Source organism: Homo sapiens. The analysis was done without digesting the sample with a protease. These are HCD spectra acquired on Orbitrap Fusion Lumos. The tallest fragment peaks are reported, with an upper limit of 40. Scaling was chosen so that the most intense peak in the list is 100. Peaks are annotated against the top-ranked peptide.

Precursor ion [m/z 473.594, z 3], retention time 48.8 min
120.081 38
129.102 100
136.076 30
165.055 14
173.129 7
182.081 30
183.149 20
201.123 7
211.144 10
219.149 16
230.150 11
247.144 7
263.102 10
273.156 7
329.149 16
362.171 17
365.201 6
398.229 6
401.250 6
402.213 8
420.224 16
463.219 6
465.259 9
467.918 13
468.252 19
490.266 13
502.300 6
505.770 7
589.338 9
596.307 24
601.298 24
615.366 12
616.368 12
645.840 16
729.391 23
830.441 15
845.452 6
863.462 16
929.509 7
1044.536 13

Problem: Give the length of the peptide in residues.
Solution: The peptide has 12 residues.

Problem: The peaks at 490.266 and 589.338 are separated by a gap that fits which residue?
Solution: The spacing of 99.072 matches valine (V), whose residue mass is 99.068.

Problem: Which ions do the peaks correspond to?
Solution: {"182.081": "y1+ +Y", "329.149": "y2+ +F", "601.298": "y5+ +GSK", "729.391": "y6+ +K", "365.201": "y6++", "830.441": "y7+ +T", "929.509": "y8+ +V", "465.259": "y8++", "1044.536": "y9+ +D", "596.307": "y10++ +F", "645.840": "y11++ +V", "490.266": "b4+", "589.338": "b5+ +V", "211.144": "b2-NH3+", "467.918": "p-NH3+++", "173.129": "internal VT-CO", "201.123": "internal VT", "219.149": "internal VF-CO", "230.150": "internal TK", "247.144": "internal VF", "263.102": "internal FD", "273.156": "internal KGS", "362.171": "internal VFD", "401.250": "internal KGSK", "420.224": "internal GSKF", "463.219": "internal FDVT", "120.081": "imm. F", "136.076": "imm. Y", "468.252": "p-NH3+++ 13C"}

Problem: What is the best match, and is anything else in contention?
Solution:
- KVFDVTKGSKFY: very strong, 99%